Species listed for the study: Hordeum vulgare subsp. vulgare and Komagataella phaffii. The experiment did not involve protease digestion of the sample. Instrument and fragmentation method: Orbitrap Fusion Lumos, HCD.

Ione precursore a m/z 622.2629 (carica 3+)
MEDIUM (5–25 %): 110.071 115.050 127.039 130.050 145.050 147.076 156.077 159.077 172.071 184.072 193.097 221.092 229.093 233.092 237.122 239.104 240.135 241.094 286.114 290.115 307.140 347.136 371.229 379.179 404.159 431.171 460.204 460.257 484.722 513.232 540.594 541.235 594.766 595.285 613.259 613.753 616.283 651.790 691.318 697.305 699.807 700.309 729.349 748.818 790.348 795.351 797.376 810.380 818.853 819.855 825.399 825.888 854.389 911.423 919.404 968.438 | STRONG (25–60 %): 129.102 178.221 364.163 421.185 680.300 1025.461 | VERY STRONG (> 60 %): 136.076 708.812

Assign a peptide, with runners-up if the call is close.
GGGGYGGGGYGGGGGGGRGC[+57.0215]YK (prob. 0.90)

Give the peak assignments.
b2 at 115.050, y1-H2O at 129.102, imm. Y at 136.076, y2-NH3²⁺ at 147.076, b3 at 172.071, b4 at 229.093, b6-H2O at 431.171, y10²⁺ at 484.722, y11²⁺ at 513.232, y14²⁺ at 651.790, y15²⁺ at 680.300, y16²⁺ at 708.812, y7 at 797.376, y18²⁺ at 818.853, y8 at 854.389, y9 at 911.423, y10 at 968.438, y11 at 1025.461

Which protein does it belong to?
Predicted protein (F2DD34, Hordeum vulgare), residues 118 to 139 (not unique: other genes encoding it, 1).